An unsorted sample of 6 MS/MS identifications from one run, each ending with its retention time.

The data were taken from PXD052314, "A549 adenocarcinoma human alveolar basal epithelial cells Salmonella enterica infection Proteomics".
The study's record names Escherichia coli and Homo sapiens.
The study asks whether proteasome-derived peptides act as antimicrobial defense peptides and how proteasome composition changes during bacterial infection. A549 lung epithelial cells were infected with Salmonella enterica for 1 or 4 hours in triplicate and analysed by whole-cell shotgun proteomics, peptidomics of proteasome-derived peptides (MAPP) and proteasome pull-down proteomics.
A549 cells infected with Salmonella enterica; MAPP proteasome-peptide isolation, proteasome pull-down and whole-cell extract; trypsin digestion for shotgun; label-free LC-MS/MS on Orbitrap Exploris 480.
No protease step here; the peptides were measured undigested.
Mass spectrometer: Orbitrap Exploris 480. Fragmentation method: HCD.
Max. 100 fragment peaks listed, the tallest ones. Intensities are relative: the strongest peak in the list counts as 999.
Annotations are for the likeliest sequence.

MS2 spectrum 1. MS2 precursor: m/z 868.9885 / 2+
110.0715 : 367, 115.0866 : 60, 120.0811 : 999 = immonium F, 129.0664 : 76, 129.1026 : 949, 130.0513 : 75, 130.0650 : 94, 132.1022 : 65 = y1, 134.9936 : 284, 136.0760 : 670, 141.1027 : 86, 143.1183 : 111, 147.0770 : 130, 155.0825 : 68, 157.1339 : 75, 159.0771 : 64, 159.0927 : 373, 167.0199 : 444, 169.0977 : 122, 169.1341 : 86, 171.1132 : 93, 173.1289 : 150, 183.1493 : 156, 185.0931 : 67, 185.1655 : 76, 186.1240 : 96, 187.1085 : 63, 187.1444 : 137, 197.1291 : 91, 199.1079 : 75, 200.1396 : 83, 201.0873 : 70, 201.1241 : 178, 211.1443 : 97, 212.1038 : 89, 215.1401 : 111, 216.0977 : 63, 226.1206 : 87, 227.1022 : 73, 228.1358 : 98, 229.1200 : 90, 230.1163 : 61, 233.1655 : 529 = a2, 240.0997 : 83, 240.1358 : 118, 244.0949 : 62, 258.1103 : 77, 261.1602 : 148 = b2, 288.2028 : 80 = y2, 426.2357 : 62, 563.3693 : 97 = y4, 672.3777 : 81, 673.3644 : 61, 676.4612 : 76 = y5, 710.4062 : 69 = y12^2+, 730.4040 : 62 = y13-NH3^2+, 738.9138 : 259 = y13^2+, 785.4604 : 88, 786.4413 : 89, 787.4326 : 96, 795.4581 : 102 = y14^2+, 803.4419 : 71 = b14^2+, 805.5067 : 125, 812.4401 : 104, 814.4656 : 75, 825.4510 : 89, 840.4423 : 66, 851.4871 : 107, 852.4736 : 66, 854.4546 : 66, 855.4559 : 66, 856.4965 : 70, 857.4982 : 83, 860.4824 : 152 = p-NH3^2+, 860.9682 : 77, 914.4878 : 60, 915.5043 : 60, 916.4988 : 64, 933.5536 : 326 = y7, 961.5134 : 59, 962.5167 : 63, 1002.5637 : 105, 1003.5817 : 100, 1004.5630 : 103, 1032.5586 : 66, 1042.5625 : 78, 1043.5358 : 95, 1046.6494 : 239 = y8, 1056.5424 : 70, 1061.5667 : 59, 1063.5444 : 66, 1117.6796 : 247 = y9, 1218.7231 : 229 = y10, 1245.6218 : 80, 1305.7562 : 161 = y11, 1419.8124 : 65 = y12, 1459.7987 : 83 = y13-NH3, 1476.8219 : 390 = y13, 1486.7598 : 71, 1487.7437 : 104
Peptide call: FIGNSTAIQELFKRI
Assignment confidence: high
Elution time: 84.3 minutes

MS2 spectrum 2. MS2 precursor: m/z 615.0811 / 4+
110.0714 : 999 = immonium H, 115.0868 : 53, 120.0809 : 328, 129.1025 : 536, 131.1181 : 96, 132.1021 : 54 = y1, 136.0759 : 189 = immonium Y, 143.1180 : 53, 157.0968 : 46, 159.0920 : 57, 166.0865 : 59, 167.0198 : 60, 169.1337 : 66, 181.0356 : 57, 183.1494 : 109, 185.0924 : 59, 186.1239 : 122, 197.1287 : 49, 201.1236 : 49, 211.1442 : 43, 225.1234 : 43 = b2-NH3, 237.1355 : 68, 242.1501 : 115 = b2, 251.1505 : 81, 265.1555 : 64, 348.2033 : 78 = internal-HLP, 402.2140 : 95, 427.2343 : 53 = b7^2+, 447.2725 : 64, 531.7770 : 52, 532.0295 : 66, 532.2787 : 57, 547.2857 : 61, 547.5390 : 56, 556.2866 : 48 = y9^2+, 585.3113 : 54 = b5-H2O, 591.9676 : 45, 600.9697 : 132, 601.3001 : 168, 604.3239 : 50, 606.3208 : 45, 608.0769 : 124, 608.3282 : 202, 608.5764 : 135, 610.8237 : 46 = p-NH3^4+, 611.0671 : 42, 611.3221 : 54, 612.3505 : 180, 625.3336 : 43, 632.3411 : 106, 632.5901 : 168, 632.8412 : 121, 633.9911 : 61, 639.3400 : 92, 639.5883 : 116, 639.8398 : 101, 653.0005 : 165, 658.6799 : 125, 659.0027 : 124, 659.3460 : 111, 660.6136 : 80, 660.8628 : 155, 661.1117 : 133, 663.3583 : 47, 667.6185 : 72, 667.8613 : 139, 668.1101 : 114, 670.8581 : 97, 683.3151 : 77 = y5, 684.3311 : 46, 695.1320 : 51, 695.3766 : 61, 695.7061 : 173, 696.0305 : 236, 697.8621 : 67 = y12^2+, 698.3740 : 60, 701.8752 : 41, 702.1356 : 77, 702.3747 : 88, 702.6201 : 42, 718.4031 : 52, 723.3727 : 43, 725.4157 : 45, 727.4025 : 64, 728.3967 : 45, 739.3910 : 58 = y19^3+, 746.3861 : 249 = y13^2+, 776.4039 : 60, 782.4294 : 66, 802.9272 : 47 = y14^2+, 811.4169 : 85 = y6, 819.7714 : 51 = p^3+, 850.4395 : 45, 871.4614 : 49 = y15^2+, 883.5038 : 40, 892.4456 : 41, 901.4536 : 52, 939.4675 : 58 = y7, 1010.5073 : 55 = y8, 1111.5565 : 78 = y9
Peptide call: LQM(ox)ITIHLPSPVTAQKYRCEL
Assignment confidence: high
Elution time: 67.4 minutes

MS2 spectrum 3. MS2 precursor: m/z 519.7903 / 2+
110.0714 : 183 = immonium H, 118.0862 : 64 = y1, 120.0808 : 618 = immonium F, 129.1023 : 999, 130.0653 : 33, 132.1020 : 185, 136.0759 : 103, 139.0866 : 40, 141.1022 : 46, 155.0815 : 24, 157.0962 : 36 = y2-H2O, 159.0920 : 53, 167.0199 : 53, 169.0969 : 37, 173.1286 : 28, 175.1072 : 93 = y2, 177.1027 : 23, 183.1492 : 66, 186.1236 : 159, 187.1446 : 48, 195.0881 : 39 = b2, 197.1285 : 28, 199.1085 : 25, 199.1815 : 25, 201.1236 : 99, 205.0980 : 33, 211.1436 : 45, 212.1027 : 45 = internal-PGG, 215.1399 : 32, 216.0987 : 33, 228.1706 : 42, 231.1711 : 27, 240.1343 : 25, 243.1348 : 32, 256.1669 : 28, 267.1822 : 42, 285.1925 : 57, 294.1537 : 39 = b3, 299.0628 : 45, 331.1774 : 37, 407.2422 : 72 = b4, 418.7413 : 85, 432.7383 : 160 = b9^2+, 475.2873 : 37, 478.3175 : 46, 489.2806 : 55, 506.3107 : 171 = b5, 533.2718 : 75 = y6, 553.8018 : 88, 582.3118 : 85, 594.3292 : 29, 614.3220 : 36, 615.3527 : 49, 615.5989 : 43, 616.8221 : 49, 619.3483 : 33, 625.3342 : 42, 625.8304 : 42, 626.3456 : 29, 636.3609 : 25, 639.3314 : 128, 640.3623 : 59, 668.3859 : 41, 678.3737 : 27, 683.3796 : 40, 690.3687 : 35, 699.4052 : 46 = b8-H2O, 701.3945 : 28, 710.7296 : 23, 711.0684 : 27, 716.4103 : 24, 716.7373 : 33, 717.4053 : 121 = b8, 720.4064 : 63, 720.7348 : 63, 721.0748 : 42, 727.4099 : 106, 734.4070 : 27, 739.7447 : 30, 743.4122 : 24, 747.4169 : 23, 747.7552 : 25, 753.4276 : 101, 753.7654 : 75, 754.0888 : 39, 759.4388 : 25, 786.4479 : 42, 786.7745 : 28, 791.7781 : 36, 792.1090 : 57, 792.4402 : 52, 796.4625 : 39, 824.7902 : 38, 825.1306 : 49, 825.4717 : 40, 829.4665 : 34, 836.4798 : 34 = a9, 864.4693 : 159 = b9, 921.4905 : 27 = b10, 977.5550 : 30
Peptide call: HGVLVPGGFGV
Assignment confidence: high
Elution time: 62.2 minutes

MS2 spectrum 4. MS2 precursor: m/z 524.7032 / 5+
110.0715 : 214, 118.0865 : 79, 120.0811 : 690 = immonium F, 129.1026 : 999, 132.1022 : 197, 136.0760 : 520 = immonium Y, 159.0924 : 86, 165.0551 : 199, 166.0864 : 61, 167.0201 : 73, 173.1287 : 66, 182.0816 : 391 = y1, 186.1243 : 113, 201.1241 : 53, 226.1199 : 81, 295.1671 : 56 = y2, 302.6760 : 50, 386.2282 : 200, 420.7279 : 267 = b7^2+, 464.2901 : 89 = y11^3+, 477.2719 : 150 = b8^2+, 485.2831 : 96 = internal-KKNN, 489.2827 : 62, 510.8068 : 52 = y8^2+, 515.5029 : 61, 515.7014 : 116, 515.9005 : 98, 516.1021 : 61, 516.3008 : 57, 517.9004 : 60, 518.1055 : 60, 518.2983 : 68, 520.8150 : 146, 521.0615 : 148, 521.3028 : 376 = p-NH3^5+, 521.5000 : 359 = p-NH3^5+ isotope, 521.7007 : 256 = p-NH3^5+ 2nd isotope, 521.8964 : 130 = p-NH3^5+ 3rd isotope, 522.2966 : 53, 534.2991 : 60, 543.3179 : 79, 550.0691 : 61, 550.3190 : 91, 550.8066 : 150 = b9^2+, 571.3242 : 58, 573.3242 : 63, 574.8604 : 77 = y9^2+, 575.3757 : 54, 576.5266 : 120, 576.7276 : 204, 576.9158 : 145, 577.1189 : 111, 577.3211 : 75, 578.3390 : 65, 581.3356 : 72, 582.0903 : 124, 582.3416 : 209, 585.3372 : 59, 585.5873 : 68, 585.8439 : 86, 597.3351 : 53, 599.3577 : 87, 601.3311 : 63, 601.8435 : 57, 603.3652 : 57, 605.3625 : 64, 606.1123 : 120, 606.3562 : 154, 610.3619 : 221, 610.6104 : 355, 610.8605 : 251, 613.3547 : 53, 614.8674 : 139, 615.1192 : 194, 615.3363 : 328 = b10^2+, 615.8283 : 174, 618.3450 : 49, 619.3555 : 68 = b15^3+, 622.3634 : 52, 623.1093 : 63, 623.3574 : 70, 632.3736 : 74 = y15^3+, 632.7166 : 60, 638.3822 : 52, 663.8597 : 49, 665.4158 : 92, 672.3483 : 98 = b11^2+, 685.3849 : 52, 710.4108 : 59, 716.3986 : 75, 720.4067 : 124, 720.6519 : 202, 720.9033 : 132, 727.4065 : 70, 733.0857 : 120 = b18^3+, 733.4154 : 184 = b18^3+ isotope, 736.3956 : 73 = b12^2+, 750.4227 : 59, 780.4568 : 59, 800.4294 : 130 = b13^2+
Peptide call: PRRAPFDLFENKKKKNNIKLY
Assignment confidence: high
Elution time: 40.9 minutes

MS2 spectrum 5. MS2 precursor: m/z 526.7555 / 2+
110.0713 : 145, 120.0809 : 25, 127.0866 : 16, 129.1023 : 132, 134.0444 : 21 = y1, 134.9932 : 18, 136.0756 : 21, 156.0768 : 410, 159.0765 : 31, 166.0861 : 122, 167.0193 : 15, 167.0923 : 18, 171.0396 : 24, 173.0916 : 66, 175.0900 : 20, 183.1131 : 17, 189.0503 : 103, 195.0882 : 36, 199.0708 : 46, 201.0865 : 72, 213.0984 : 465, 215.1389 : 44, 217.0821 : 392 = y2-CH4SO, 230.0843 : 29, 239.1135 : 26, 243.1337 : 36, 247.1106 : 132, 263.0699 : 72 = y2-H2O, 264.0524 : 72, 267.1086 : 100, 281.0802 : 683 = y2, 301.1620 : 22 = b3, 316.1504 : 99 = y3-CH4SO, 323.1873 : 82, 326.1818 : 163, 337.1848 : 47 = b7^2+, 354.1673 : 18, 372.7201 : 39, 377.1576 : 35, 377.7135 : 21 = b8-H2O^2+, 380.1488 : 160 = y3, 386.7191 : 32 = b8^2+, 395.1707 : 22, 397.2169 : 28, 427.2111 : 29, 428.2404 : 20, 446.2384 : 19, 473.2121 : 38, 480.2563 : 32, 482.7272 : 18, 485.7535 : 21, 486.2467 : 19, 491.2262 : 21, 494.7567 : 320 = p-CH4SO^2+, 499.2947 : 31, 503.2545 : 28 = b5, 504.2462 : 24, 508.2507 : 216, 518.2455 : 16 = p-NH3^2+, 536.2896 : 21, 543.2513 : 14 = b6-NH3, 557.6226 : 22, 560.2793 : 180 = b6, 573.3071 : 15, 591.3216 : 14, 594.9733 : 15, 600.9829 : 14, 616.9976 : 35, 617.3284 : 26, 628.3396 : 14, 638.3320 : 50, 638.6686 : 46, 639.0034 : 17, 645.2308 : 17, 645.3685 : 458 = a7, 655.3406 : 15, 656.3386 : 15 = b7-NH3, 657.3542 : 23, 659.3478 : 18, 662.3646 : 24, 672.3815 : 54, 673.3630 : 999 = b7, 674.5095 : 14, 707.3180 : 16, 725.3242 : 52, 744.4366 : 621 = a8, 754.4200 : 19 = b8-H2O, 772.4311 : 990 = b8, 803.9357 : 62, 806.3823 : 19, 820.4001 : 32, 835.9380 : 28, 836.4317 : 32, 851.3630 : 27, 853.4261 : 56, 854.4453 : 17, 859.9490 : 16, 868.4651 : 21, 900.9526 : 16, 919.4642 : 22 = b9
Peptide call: SGRTTGIVM(ox)D
Assignment confidence: high
Elution time: 21.2 minutes

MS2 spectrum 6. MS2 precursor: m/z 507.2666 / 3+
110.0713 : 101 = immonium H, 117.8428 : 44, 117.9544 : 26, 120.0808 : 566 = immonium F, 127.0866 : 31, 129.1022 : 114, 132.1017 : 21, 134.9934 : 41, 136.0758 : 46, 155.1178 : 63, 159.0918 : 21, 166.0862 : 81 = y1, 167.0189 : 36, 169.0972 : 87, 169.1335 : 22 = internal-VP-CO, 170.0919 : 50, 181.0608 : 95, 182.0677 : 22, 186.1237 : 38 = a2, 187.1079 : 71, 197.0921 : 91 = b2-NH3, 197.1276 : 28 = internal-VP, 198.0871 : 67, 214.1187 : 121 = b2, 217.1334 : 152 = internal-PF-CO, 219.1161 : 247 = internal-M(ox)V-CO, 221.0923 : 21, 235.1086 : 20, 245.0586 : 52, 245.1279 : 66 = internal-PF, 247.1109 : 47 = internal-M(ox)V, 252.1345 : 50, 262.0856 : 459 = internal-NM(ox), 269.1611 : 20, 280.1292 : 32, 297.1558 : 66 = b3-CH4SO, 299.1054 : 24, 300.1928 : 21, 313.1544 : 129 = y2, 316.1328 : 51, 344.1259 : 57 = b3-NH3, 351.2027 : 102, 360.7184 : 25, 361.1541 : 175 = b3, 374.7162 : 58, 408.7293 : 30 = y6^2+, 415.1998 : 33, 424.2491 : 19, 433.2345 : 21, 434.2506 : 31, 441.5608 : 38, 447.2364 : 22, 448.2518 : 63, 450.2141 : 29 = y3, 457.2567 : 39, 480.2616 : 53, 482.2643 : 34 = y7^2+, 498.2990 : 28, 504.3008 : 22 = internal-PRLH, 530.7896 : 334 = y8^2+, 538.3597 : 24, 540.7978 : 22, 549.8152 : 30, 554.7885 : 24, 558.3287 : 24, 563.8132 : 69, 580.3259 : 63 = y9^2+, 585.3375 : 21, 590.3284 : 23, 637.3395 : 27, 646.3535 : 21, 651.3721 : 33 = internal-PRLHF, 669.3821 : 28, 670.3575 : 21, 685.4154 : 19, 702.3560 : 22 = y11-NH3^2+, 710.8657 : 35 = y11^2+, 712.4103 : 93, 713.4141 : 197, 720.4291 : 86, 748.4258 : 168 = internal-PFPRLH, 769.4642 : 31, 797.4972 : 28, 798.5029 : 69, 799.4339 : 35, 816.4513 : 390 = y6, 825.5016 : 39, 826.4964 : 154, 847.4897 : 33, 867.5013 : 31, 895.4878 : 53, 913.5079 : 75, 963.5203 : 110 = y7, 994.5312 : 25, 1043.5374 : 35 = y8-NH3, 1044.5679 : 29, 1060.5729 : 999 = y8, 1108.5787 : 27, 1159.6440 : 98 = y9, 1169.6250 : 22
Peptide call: VNM(ox)VPFPRLHFF
Assignment confidence: high
Elution time: 76.6 minutes